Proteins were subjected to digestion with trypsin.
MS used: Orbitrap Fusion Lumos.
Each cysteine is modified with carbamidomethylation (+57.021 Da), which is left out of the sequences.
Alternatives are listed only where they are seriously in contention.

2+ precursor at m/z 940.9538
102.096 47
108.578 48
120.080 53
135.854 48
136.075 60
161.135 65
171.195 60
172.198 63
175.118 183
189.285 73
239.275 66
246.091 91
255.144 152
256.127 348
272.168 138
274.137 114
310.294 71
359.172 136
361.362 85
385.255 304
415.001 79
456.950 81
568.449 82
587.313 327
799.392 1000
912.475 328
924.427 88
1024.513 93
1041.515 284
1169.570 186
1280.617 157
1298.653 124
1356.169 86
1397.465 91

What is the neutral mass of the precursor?
Applying (m/z − 1.00728) × 2 yields 1879.893 Da.

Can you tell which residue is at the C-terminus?
Arginine (R).

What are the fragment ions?
120.080 [immonium F]; 136.075 [immonium Y]; 175.118 [y1]; 255.144 [y2-NH3]; 256.127 [b3-H2O]; 272.168 [y2]; 274.137 [b3]; 385.255 [y3]; 587.313 [y5]; 799.392 [y7]; 912.475 [y8]; 1041.515 [y9]; 1169.570 [y10]; 1280.617 [y11-NH3]

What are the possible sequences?
SSVFYQQELPDSDLPR, confident

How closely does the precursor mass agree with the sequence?
The m/z should be 940.9549 in theory, so the error is -1.1 ppm.

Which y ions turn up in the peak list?
y1, y2, y3, y5, y7, y8, y9 and y10.

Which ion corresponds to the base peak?
Identity of m/z 799.392: y7 - the last 7 residues (PDSDLPR), charge 1+.